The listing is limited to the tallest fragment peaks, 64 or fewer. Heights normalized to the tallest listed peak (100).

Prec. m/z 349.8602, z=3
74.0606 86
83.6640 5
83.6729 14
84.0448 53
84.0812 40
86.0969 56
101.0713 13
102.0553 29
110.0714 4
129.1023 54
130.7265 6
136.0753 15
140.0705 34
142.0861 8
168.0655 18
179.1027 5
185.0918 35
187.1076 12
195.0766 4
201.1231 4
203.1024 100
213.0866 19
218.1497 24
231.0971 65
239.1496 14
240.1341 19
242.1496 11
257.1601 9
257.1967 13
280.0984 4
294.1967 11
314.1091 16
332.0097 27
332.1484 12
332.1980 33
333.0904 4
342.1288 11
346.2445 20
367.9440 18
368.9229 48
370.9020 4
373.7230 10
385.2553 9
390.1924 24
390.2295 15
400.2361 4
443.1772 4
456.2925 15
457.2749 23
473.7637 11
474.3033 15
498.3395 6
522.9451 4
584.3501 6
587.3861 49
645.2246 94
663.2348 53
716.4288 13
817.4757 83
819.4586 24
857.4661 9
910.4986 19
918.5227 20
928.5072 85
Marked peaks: {"y2 +KA": 218.15, "y3 +K": 346.24, "y4 +Q": 474.30, "y5 +I": 587.39, "y5(2+)": 294.20, "y6 +E": 716.43, "y7 +T": 817.48, "y8(2+) +E": 473.76, "b2 +TE": 231.10, "b3 +T": 332.15, "y2-17": 201.12, "y4-18": 456.29, "y4-17": 457.27, "y7-18(2+)": 400.24, "y8-18": 928.51, "b2-18": 213.09, "b4-18": 443.18, "a1": 74.06, "a2": 203.10, "int(IQ)": 242.15, "int(QK)": 257.16, "int(KK)": 257.20, "int(QKK)": 385.26, "int(IQKK)": 498.34, "immonium E-18": 84.04, "immonium K-17": 84.08, "immonium L/I": 86.10, "immonium Q": 101.07, "immonium E": 102.06}
Call: TETEIQKKA, 99%
PTMs: none
Elemental formula: C44H78N12O17
Precursor error: -1.9 ppm
Backbone bonds with an ion: 7 of 8
Taxon: Homo sapiens
Neutral mass: 1046.559 Da

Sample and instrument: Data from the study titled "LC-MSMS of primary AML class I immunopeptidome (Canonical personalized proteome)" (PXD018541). Sample from Homo sapiens. Sample conditions: material: leukemic blasts; clinical group: acute myeloid leukemia; extract: MHC class I peptides. No digest: the peptides were measured without adding a protease. Recorded on Q Exactive HF.